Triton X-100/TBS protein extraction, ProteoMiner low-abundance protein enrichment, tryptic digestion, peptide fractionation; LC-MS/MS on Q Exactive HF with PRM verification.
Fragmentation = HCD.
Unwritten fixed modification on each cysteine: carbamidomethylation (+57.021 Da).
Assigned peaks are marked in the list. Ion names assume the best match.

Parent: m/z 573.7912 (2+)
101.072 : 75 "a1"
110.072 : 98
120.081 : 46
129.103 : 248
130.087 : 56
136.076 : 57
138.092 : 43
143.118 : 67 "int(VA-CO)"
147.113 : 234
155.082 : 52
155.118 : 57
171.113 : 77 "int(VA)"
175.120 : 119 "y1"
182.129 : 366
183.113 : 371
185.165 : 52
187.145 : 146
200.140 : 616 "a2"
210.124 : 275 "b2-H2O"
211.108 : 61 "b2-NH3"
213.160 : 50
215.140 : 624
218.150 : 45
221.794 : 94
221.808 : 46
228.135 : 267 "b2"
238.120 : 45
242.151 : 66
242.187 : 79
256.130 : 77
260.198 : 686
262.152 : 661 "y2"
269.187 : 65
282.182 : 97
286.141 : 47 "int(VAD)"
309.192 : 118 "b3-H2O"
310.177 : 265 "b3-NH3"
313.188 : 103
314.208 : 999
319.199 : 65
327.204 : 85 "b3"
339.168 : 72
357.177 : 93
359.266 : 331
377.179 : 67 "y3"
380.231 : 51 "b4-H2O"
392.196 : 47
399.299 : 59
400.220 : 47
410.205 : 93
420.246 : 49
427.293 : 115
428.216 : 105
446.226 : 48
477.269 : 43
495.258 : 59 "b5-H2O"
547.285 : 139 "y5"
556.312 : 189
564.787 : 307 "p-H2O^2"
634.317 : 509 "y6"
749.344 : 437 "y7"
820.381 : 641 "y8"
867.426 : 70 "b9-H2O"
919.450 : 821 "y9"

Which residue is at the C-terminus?
Arginine, written R.

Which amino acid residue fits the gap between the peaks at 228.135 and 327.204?
gap=99.069; residue=valine (V); residue mass=99.068

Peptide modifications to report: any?
Negative.

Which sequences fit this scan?
QVVADSGLDSR
Match confidence: very strong, 99%

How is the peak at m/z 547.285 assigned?
The signal at m/z 547.285 is annotated y5: the last 5 residues (GLDSR), charge 1+.